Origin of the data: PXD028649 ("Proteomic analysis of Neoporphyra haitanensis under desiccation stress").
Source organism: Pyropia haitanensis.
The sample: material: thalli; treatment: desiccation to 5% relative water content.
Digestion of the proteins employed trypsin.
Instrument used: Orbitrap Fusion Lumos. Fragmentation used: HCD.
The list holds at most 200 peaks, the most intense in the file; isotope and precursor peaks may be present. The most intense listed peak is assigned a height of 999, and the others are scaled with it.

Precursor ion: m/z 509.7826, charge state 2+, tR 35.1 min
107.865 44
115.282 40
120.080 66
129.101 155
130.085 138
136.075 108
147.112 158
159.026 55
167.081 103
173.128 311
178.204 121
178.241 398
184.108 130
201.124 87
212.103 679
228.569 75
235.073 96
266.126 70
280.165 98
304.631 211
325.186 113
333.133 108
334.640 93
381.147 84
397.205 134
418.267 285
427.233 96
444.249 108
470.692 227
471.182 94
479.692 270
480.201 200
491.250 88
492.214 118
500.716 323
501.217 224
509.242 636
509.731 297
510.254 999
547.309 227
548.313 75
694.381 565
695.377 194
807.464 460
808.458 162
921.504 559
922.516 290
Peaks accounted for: 120.080 = Imm-F, 129.101 = y1-H2O, 130.085 = y1-NH3, 147.112 = y1, 184.108 = a2, 201.124 = y4-NH3^2, 212.103 = b2, 325.186 = b3, 418.267 = y4, 491.250 = internal IFET, 547.309 = y5, 548.313 = y5 iso1, 694.381 = y6, 807.464 = y7, 921.504 = y8
Candidates:
- PNIFETGIK, 99%
Modified residues: none; Error: +1.1 ppm; Bonds covered: 6 of 8; Precursor neutral mass: 1017.551 Da; Residues the ladder does not order: T6-I8